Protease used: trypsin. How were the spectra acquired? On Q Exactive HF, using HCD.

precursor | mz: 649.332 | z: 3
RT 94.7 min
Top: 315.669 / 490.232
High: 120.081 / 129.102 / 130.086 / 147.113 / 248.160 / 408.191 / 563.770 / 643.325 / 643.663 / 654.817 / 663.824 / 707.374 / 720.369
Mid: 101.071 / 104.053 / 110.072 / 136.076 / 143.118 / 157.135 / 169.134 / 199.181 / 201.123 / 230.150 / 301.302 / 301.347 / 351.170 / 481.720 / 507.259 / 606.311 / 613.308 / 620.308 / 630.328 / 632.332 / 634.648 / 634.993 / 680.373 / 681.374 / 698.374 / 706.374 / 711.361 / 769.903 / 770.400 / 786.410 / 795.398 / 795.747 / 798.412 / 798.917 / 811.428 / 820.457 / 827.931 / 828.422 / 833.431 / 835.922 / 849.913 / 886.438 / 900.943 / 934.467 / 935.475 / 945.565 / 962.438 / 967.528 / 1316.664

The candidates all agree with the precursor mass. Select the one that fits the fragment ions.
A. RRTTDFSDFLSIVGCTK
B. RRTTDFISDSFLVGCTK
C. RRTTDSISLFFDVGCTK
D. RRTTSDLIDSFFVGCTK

The answer is A, RRTTDFSDFLSIVGCTK. b and y ions that find a matching peak: 19 for A, 13 for B, 12 for C and 9 for D.

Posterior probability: 0.99
What each peak is: imm(F) 120.081, y1-H2O 129.102, y1-NH3 130.086, y1 147.113, internal-LS 201.123, y2-H2O 230.150, y2 248.160, b5 2+ 315.669, y3 351.170, y4 408.191, b8-NH3 2+ 481.720, b8 2+ 490.232, y5 507.259, b9 2+ 563.770, b5-NH3 613.308, b10 2+ 620.308, b5 630.328, prec-H2O 3+ 643.325, prec-H2O 3+ 13C 643.663, b11-H2O 2+ 654.817, b11 2+ 663.824, y7 707.374, b12-H2O 2+ 711.361, b12 2+ 720.369, b13 2+ 769.903, b13 2+ 13C 770.400, b14 2+ 798.412, b14 2+ 13C 798.917, y8 820.457, b15 2+ 849.913, y16-H2O 2+ 886.438, b8-NH3 962.438, y9 967.528, y12 1316.664